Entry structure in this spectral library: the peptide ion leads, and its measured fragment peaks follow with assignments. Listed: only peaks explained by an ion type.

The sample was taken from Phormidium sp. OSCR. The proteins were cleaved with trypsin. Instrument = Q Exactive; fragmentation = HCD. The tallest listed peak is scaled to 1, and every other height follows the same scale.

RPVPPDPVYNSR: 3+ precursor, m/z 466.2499
70.0658; 1.000 = imm P
72.0814; 0.335 = imm V
88.0399; 0.028 = imm D
136.0755; 0.208 = imm Y
158.0921; 0.041 = y1-NH3+
169.1332; 0.173 = int. PV-CO
175.1188; 0.196 = y1+
197.1283; 0.091 = int. PV
225.6445; 0.031 = b4++
254.1617; 0.090 = b2+
310.1390; 0.115 = int. PPD
353.2290; 0.262 = b3+
368.1923; 0.073 = y6++
376.1955; 0.047 = y3+
539.2567; 0.279 = y4+
638.3221; 0.059 = y5+
662.3619; 0.155 = b6+
735.3736; 0.054 = y6+
Estimated confidence: very strong

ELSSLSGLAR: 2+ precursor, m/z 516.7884
84.0448; 0.179 = imm E-H2O
86.0969; 1.000 = imm L/I
102.0552; 0.123 = a1+
143.1178; 0.110 = int. GL-CO
147.0763; 0.071 = int. SS-CO
157.0608; 0.031 = int. SS-H2O
157.1334; 0.132 = int. LA-CO
158.0927; 0.029 = y1-NH3+
171.1120; 0.057 = int. GL
173.1285; 0.142 = int. LS-CO
175.0713; 0.035 = int. SS
175.1188; 0.341 = y1+
183.1125; 0.033 = int. LS-H2O
185.1283; 0.111 = int. LA
201.1222; 0.143 = int. LS
215.1388; 0.768 = a2+
225.1227; 0.136 = b2-H2O+
243.1333; 0.160 = b2+
246.1554; 0.107 = y2+
258.1442; 0.025 = int. LSG
312.1557; 0.131 = b3-H2O+
343.2041; 0.025 = y7-H2O++
399.1849; 0.035 = b4-H2O+
416.2608; 0.280 = y4+
503.2932; 0.728 = y5+
616.3759; 0.214 = y6+
703.4073; 0.231 = y7+
790.4390; 0.353 = y8+
Estimated confidence: very strong

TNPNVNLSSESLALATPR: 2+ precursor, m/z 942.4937
175.1194; 0.058 = y1+
184.1077; 0.067 = int. NP-CO
212.1027; 0.624 = int. NP
214.1177; 0.040 = int. NV
216.0977; 0.165 = b2+
255.1449; 0.034 = y2-NH3+
272.1713; 0.315 = y2+
311.1709; 0.434 = int. PNV
373.2187; 0.313 = y3+
410.1656; 0.074 = b4-NH3+
425.2136; 0.258 = int. NPNV
427.1916; 0.077 = b4+
444.2556; 0.224 = y4+
498.2657; 0.042 = a5+
508.2534; 0.034 = b5-H2O+
509.2350; 0.105 = b5-NH3+
526.2634; 0.181 = b5+
538.2974; 0.217 = int. PNVNL
557.3389; 0.226 = y5+
623.2755; 0.051 = b6-NH3+
625.3287; 0.045 = int. PNVNLS
628.3772; 0.210 = y6+
640.3004; 0.020 = b6+
736.3618; 0.088 = b7-NH3+
741.4621; 0.078 = y7+
753.3911; 0.083 = b7+
823.3944; 0.045 = b8-NH3+
825.9446; 0.044 = y16-H2O++
826.4351; 0.115 = y16-NH3++
828.4924; 0.248 = y8+
834.9473; 0.299 = y16++
957.5345; 0.114 = y9+
1044.5659; 0.382 = y10+
1113.5898; 0.046 = y11-H2O+
1131.5985; 1.000 = y11+
1244.6820; 0.302 = y12+
1340.7219; 0.035 = y13-H2O+
1341.7026; 0.066 = y13-NH3+
1358.7256; 0.910 = y13+
1457.7931; 0.222 = y14+
1571.8287; 0.082 = y15+
1668.8933; 0.106 = y16+
Estimated confidence: very strong

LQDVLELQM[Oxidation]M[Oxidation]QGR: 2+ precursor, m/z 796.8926
175.1189; 0.258 = y1+
187.1075; 0.113 = int. DV-CO
215.1026; 0.049 = int. DV
215.1386; 0.079 = int. LE-CO
216.0979; 0.100 = int. QD-CO
225.1233; 0.248 = b2-NH3+
232.1404; 0.165 = y2+
242.1497; 0.727 = b2+
243.1336; 0.130 = int. LE
244.0926; 0.253 = int. QD
328.1868; 0.128 = int. DVL
340.1498; 0.088 = b3-NH3+
343.1613; 0.172 = int. QDV
357.1769; 1.000 = b3+
360.1988; 0.108 = y3+
428.2493; 0.318 = a4+
439.2205; 0.103 = b4-NH3+
456.2454; 0.290 = b4+
457.2314; 0.115 = int. DVLE
507.2329; 0.140 = y4+
590.2691; 0.105 = y5-CH4SO+
698.3760; 0.086 = b6+
718.3271; 0.287 = y6-CH4SO+
765.3058; 0.086 = y6-NH3+
782.3288; 0.296 = y6+
831.4147; 0.272 = y7-CH4SO+
895.4102; 0.341 = y7+
960.4567; 0.408 = y8-CH4SO+
1024.4508; 0.536 = y8+
1073.5392; 0.438 = y9-CH4SO+
1120.5082; 0.049 = y9-NH3+
1137.5405; 0.437 = y9+
1172.6046; 0.106 = y10-CH4SO+
1236.6091; 0.121 = y10+
1287.6357; 0.306 = y11-CH4SO+
1351.6337; 0.285 = y11+
Estimated confidence: very strong